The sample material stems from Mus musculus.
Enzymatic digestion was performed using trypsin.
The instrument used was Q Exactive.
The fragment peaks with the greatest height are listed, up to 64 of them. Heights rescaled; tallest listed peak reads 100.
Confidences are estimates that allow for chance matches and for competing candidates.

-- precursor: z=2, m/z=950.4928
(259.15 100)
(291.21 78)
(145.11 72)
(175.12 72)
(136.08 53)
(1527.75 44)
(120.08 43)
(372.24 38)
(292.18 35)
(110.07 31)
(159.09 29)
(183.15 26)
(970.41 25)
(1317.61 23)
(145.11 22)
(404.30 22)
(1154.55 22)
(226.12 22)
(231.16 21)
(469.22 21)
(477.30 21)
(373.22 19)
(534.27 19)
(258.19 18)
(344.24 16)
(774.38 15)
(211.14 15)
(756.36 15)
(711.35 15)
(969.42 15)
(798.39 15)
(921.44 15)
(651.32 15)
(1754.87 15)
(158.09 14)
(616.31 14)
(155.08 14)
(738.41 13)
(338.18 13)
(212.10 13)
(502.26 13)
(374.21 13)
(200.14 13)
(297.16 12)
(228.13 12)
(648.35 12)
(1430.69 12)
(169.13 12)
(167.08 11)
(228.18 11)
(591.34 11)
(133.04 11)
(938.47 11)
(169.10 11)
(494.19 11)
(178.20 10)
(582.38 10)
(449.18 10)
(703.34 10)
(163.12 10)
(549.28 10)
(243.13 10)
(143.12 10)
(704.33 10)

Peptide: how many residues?
Peptide length = 13 residues.

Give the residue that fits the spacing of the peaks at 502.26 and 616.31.
Spacing 114.05 -> asparagine (N), residue mass 114.04.

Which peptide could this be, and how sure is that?
(+144.10)-LDENSAFLQFNWK(+144.10) - 0.99

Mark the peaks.
291.21 = y1, 477.30 = y2, 591.34 = y3, 738.41 = y4, 258.19 = b1, 373.22 = b2, 502.26 = b3, 616.31 = b4, 703.34 = b5, 774.38 = b6, 921.44 = b7, 756.36 = b6-H2O, 120.08 = imm F, 159.09 = imm W, 145.11 = tag ion

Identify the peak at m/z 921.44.
Ion: b7. m/z: 921.44. Corresponds to the first 7 residues (LDENSAF), charge 1+.

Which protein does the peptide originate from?
Spectrin alpha chain, non-erythrocytic 1 (Sptan1, P16546), residues 1972 to 1984.

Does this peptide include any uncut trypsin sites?
None were missed.